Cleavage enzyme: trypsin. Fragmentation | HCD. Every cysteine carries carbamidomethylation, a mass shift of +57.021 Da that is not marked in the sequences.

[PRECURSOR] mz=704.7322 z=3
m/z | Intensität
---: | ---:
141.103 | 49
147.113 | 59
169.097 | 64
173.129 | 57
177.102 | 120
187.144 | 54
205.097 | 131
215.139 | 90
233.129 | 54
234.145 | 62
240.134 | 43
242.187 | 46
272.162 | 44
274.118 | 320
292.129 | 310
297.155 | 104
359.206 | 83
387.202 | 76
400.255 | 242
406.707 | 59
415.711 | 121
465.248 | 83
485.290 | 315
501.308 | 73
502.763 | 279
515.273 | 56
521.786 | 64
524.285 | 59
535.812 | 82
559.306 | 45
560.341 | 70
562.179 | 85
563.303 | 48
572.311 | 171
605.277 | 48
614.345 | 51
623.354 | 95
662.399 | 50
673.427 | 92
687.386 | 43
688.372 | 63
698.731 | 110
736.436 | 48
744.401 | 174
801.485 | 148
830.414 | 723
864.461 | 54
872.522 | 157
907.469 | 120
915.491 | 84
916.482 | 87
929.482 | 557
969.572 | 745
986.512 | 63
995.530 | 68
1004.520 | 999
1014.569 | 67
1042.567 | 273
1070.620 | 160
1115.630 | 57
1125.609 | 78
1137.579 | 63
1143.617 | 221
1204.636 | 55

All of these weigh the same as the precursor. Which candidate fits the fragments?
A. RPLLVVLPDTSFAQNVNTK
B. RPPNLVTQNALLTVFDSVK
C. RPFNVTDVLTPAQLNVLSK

Choice C, RPFNVTDVLTPAQLNVLSK.

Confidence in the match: confident
Marked peaks:
  969.572 y9
  830.414 b7
  929.482 b8
  485.290 y9++
  1042.567 b9
  1143.617 b10
  572.311 b10++
  1070.620 y10
  872.522 y8
  801.485 y7
  415.711 b7++
  698.731 precursor-H2O+++
  297.155 int(PAQ)
  623.354 int(PAQLNV)
  673.427 y6
  215.139 y4-NH3++
  465.248 b8++
  535.812 y10++
  1125.609 b10-H2O
  560.341 y5
  1014.569 a9
  169.097 int(PA)
  521.786 b9++
  234.145 y2
  524.285 int(PAQLN)
  406.707 b7-H2O++
  147.113 y1
  515.273 b4
  614.345 b5
  141.103 int(PA-CO)
  563.303 b10-H2O++
  272.162 y5-NH3++